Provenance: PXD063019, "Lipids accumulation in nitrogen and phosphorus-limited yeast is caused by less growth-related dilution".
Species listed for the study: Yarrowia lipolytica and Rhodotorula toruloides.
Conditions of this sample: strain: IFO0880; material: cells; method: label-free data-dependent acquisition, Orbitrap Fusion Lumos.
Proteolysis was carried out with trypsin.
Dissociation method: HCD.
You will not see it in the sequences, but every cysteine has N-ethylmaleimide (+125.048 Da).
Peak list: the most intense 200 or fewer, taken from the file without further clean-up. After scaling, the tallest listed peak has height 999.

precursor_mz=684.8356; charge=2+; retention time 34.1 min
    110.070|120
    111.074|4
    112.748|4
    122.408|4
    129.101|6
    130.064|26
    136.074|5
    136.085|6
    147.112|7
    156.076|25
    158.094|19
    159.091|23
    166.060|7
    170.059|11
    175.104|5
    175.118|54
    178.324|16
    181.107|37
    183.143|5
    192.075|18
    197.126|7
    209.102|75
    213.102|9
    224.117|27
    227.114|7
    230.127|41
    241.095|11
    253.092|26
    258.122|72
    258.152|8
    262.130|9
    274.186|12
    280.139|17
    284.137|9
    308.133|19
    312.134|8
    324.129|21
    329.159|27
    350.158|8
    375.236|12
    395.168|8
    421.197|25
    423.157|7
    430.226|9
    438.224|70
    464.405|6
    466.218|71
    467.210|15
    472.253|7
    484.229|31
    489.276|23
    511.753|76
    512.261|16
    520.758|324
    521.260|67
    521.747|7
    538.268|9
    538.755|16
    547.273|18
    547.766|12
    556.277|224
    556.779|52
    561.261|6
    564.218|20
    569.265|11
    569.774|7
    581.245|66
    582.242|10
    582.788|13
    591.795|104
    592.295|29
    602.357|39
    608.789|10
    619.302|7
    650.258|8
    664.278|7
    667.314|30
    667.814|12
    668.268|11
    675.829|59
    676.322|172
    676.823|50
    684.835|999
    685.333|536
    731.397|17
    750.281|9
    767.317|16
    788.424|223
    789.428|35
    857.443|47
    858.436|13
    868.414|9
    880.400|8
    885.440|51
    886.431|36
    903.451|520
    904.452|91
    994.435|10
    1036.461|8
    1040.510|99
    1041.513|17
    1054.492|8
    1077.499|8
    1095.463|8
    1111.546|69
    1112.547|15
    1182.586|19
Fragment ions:
175.118 → y(1)
274.186 → y(2)
375.236 → y(3)
489.276 → y(4)
602.357 → y(5)
731.397 → y(6)
788.424 → y(7)
903.451 → y(8)
1040.510 → y(9)
520.758 → y(9)^2
1111.546 → y(10)
556.277 → y(10)^2
1182.586 → y(11)
591.795 → y(11)^2
258.122 → b(2)
329.159 → b(3)
466.218 → b(4)
581.245 → b(5)
880.400 → b(8)
994.435 → b(9)
158.094 → y(1)-NH3
472.253 → y(4)-NH3
885.440 → y(8)-H2O
886.431 → y(8)-NH3
511.753 → y(9)-H2O^2
547.273 → y(10)-H2O^2
547.766 → y(10)-NH3^2
582.788 → y(11)-H2O^2
564.218 → b(5)-NH3
750.281 → b(7)-NH3
230.127 → a(2)
438.224 → a(4)
675.829 → p-H2O^2
676.322 → p-NH3^2
684.835 → p^2
181.107 → int AH-CO
209.102 → int AH
253.092 → int HN(deam)
280.139 → int AAH
324.129 → int AHN(deam)
395.168 → int AAHN(deam)
110.070 → imm H
159.091 → imm W
111.074 → imm H isotope
521.260 → y(9)^2 isotope
556.779 → y(10)^2 isotope
592.295 → y(11)^2 isotope
676.823 → p-NH3^2 isotope
685.333 → p^2 isotope
789.428 → y(7) isotope
904.452 → y(8) isotope
1041.513 → y(9) isotope
1112.547 → y(10) isotope
Sequence: WAAHN(deam)GEINTVR, high, 99%
Molecular formula: C59H89N19O19
Explained intensity: 88%
Bond coverage: 11 of 11
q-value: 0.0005